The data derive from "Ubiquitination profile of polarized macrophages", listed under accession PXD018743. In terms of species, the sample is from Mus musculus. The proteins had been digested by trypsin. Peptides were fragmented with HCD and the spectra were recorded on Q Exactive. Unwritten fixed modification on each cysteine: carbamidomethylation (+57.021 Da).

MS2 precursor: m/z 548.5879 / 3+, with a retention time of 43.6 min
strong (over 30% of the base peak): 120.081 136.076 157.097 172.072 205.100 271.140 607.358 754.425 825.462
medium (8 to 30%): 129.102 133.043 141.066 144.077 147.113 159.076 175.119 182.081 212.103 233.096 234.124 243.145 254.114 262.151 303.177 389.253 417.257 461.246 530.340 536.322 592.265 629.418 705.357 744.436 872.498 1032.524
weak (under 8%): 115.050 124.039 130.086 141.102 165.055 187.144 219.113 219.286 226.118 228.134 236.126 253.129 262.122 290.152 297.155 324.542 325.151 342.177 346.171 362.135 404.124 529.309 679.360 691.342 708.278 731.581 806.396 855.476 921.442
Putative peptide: TMESYCQDVLK(gg)R
Chance of being right: 99%
Other candidates: none
Precursor error: -1.5 ppm | Cleavages seen: 9 of 11 | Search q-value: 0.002 | Protein's organism: Mus musculus | Precursor neutral mass: 1642.742 Da | Order taken from the database: T1-M2, S4-Y5
Labelled peaks:
mz,ion
133.043,imm. C(cam)
136.076,imm. Y
175.119,y1
205.100,a2
233.096,b2
362.135,b3
417.257,y2
530.340,y3
629.418,y4
744.436,y5
855.476,y6-NH3
872.498,y6
1032.524,y7